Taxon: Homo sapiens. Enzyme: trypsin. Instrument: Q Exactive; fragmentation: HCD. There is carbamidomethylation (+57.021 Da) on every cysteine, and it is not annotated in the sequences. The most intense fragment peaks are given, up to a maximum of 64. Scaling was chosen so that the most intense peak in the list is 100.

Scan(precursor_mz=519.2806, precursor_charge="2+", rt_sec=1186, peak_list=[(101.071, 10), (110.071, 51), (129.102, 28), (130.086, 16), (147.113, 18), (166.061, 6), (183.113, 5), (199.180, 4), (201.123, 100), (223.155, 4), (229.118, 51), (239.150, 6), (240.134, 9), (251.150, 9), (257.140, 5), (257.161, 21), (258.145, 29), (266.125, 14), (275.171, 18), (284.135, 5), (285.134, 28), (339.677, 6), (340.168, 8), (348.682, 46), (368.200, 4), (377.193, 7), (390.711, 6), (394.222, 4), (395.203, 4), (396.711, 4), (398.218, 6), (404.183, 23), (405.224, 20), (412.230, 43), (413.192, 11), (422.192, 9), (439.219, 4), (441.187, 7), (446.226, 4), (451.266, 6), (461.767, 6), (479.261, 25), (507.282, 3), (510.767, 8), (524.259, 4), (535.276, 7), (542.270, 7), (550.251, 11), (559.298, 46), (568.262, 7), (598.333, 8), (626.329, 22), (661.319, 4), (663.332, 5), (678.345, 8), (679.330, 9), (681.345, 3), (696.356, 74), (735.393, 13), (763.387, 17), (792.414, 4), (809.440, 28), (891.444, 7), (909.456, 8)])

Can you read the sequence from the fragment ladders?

The neutral mass of the precursor (m/z 519.2806, 2+) is 1036.547 Da.

Start at 19.018 (water plus a proton) and follow the y series from the C-terminus:
y1 147.113: +128.095 = K
y2 275.171: +128.058 = Q
y3 412.230: +137.059 = H
y4 559.298: +147.068 = F
y5 696.356: +137.058 = H
y6 809.440: +113.084 = L/I
From the last y ion to the intact peptide (MH+): 228.11 = possibly D + L/I, or E + V (order not shown)

b fragments, read from the N-terminus, starting with one proton (1.007):
b2 229.118: +228.111 = possibly D + L/I, or E + V, or M + P (order not shown)
b4 479.261: +250.143 = possibly H + L/I (order not shown)
b5 626.329: +147.068 = F
b6 763.387: +137.058 = H
b7 891.444: +128.057 = Q
Interval from the last b ion to the full peptide (MH+ less H2O): 128.10 = K

So far the sequence reads {228.111}LHFHQK, with masses in place of the unread parts. Mass does not tell L from I, so L stands for either.

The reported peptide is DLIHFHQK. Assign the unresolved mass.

DL weighs 228.111, for the gap of 228.111.
The peptide's calculated mass is 1036.545 Da.

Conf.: high
Labelled peaks: 101.071: immonium Q, 110.071: immonium H, 129.102: y1-H2O, 130.086: y1-NH3, 147.113: y1, 201.123: a2, 223.155: internal-IH-CO, 229.118: b2, 240.134: b4++, 251.150: internal-IH, 257.140: internal-HF-CO, 257.161: y2-H2O, 258.145: y2-NH3, 266.125: internal-HQ, 275.171: y2, 285.134: internal-HF, 340.168: y5-NH3++, 348.682: y5++, 394.222: y3-H2O, 395.203: y3-NH3, 396.711: y6-NH3++, 398.218: internal-IHF, 405.224: y6++, 412.230: y3, 413.192: internal-FHQ, 422.192: internal-HFH, 446.226: b7++, 451.266: a4, 461.767: y7++, 479.261: b4, 510.767: parent-NH3++, 535.276: internal-IHFH, 542.270: y4-NH3, 550.251: internal-HFHQ, 559.298: y4, 598.333: a5, 626.329: b5, 679.330: y5-NH3, 696.356: y5, 735.393: a6, 763.387: b6, 792.414: y6-NH3, 809.440: y6, 891.444: b7